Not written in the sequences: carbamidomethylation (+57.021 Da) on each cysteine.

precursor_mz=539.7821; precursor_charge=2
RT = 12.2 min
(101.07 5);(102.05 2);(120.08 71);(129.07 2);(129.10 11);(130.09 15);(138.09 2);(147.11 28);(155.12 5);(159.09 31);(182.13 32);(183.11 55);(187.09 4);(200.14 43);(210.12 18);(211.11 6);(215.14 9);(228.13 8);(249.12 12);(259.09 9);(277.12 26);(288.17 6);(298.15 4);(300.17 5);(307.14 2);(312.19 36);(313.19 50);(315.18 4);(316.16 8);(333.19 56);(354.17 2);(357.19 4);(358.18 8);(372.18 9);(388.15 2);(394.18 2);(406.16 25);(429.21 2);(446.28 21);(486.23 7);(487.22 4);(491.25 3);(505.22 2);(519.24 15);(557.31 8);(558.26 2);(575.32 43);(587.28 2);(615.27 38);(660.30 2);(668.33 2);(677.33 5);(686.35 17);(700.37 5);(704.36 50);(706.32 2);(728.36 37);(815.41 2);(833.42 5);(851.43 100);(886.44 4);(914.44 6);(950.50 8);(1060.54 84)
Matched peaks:
147.11 → y1
333.19 → y2
446.28 → y3
575.32 → y4
704.36 → y5
851.43 → y6
950.50 → y7
228.13 → b2
129.10 → y1-H2O
130.09 → y1-NH3
315.18 → y2-H2O
316.16 → y2-NH3
557.31 → y4-H2O
686.35 → y5-H2O
833.42 → y6-H2O
210.12 → b2-H2O
211.11 → b2-NH3
357.19 → b3-H2O
358.18 → b3-NH3
486.23 → b4-H2O
487.22 → b4-NH3
615.27 → b5-H2O
728.36 → b6-H2O
914.44 → b7-H2O
101.07 → a1
200.14 → a2
249.12 → FE-CO internal
259.09 → EE internal
277.12 → FE internal
300.17 → LW internal
372.18 → EEL internal
388.15 → FEE-H2O internal
406.16 → FEE internal
429.21 → ELW internal
519.24 → FEEL internal
558.26 → EELW internal
102.05 → immonium E
120.08 → immonium F
159.09 → immonium W
Sequences that fit:
1. QVFEELWK	confident, 99%
Precursor mass error: +0.1 ppm; Explained intensity: 70%; Backbone bonds with an ion: 7 of 7; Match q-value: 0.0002; Observed mass: 1077.550 Da

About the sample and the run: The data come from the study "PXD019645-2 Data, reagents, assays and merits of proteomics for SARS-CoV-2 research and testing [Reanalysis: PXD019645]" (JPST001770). Proteolysis was carried out with trypsin. Source instrument: Orbitrap Fusion Lumos.